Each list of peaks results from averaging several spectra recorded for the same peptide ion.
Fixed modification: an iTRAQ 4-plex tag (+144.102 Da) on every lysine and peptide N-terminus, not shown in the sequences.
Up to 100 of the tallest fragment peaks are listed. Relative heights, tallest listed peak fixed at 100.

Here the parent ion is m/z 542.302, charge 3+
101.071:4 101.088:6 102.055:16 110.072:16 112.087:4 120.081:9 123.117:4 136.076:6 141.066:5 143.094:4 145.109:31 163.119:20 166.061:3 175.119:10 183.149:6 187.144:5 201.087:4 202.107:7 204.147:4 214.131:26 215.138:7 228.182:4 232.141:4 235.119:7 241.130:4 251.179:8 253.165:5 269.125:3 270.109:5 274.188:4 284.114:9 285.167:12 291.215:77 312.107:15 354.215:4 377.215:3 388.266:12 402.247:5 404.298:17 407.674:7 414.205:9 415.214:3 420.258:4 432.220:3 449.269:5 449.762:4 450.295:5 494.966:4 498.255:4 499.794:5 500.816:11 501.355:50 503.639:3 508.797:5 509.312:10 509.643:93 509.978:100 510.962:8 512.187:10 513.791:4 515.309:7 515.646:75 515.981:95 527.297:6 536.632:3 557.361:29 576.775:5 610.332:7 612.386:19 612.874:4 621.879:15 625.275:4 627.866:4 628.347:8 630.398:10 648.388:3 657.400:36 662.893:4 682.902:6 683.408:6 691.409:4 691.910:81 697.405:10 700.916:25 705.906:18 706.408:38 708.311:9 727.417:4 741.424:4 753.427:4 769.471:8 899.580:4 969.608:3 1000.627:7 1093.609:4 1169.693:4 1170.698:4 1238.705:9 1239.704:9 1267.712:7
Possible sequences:
1. S[Phospho]AELTLREPLK (prob. 99%)
Mods: phosphorylation on S1
Intensity explained: 49%
Cleavages seen: 9 of 10
Species: Mus musculus
Residues the ladder does not order: L6-R7
Annotated peaks: immonium E 102.055, immonium R-NH3 112.087, intact tag 145.109, y3++ 251.179, y1-NH3 274.188, a1 284.114, b2-H3PO4 285.167, y1 291.215, b1 312.107, y2 404.298, b3-H3PO4 414.205, AELT internal 415.214, b7-H3PO4++ 449.269, y6++ 450.295, b7++ 498.255, y7++ 500.816, y3 501.355, p-H3PO4+++ 509.643, p-H3PO4+++ isotope 509.978, b3 512.187, b8-H3PO4++ 513.791, b4-H3PO4 527.297, p-NH3+++ 536.632, y8++ 557.361, y4-H2O 612.386, y9-H2O++ 612.874, y9++ 621.879, b4 625.275, b5-H3PO4 628.347, y4 630.398, y10-H2O++ 648.388, y10++ 657.400, b5-H2O 708.311, b6-H3PO4 741.424, y5-NH3 769.471, y6 899.580, y7 1000.627

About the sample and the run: The sample comes from Mus musculus. How were the ions fragmented? By HCD.